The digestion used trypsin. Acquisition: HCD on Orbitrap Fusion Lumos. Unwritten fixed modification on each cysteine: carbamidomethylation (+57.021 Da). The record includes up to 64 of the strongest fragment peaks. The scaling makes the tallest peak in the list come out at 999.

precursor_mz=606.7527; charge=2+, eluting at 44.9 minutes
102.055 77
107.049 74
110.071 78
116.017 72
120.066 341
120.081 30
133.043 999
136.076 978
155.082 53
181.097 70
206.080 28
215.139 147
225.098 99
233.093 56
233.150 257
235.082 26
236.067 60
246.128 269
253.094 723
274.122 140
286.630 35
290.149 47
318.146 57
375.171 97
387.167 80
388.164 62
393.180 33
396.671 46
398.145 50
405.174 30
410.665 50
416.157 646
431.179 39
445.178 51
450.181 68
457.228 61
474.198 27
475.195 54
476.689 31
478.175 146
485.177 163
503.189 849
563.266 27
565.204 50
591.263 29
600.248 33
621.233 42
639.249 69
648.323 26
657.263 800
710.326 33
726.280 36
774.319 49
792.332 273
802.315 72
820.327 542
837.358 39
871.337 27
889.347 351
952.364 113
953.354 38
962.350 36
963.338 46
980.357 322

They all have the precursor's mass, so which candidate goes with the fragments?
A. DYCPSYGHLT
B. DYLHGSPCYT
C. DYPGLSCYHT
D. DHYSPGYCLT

DHYSPGYCLT, listed as D.

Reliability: 0.99
Ions assigned: 120.066 y1 +T, 233.150 y2 +L, 393.180 y3 +C, 710.326 y6 +PGY, 253.094 b2 +DH, 416.157 b3 +Y, 503.189 b4 +S, 600.248 b5 +P, 657.263 b6 +G, 820.327 b7 +Y, 410.665 b7++, 980.357 b8 +C, 102.055 y1-H2O, 215.139 y2-H2O, 375.171 y3-H2O, 235.082 b2-H2O, 398.145 b3-H2O, 485.177 b4-H2O, 639.249 b6-H2O, 802.315 b7-H2O, 962.350 b8-H2O, 225.098 a2, 388.164 a3, 475.195 a4, 792.332 a7, 952.364 a8, 155.082 internal-PG, 246.128 internal-CL-CO, 274.122 internal-CL, 318.146 internal-PGY, 405.174 internal-YSPG, 478.175 internal-PGYC, 591.263 internal-PGYCL, 110.071 immonium H, 133.043 immonium C(cam), 136.076 immonium Y